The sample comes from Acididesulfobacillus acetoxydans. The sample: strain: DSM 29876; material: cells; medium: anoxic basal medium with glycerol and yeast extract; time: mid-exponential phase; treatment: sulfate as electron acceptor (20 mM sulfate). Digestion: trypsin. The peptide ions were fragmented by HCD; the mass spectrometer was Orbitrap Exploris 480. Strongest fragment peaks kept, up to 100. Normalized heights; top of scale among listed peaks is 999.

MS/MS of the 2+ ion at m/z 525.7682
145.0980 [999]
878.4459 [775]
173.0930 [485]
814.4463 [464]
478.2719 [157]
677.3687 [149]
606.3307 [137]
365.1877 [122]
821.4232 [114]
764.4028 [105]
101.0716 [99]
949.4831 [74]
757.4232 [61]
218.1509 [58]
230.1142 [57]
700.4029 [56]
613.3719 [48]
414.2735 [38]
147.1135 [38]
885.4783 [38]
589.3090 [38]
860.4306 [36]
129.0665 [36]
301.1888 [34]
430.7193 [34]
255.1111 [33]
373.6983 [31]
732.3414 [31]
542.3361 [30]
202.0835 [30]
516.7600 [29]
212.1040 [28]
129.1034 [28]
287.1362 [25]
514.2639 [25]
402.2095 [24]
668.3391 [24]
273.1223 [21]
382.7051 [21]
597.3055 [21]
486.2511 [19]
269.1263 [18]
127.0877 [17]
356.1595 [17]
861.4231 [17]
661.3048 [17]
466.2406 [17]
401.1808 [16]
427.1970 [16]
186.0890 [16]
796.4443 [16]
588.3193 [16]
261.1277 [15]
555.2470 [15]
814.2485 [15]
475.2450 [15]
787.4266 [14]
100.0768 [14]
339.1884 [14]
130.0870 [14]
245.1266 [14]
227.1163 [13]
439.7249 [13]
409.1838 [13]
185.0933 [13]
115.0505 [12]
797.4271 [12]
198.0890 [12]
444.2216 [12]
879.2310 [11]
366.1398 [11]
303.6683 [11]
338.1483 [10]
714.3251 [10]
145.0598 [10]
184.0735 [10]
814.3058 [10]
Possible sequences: {"TAGGSAQLM(+15.99)AK": "very high"}
Modifications: oxidation on M9
Elemental formula: C42H75N13O16S
Calculated monoisotopic mass: 1049.5175 Da
Precursor error: +4.1 ppm
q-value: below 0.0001
Organism: Acididesulfobacillus acetoxydans
Precursor neutral mass: 1049.522 Da
Residues whose order the peaks leave open: none
Peak labels:
* 147.11 = y1
* 218.15 = y2
* 365.19 = y3
* 478.27 = y4
* 606.33 = y5
* 303.67 = y5++
* 677.37 = y6
* 339.19 = y6++
* 764.40 = y7
* 382.71 = y7++
* 821.42 = y8
* 878.45 = y9
* 439.72 = y9++
* 949.48 = y10
* 475.25 = y10++
* 173.09 = b2
* 230.11 = b3
* 287.14 = b4
* 129.10 = y1-H2O
* 130.09 = y1-NH3
* 301.19 = y3-CH4SO
* 414.27 = y4-CH4SO
* 542.34 = y5-CH4SO
* 589.31 = y5-NH3
* 613.37 = y6-CH4SO
* 700.40 = y7-CH4SO
* 373.70 = y7-H2O++
* 757.42 = y8-CH4SO
* 402.21 = y8-H2O++
* 814.45 = y9-CH4SO
* 860.43 = y9-H2O
* 861.42 = y9-NH3
* 430.72 = y9-H2O++
* 885.48 = y10-CH4SO
* 466.24 = y10-H2O++
* 212.10 = b3-H2O
* 269.13 = b4-H2O
* 356.16 = b5-H2O
* 427.20 = b6-H2O
* 668.34 = b8-H2O
* 145.10 = a2
* 516.76 = precursor-H2O++
* 115.05 = internal GG
* 129.07 = internal AG
* 145.06 = internal GS
* 184.07 = internal GGS-H2O
* 186.09 = internal AGG
* 202.08 = internal GGS
* 261.13 = internal LM(+15.99)
* 273.12 = internal AGGS
* 101.07 = Imm-Q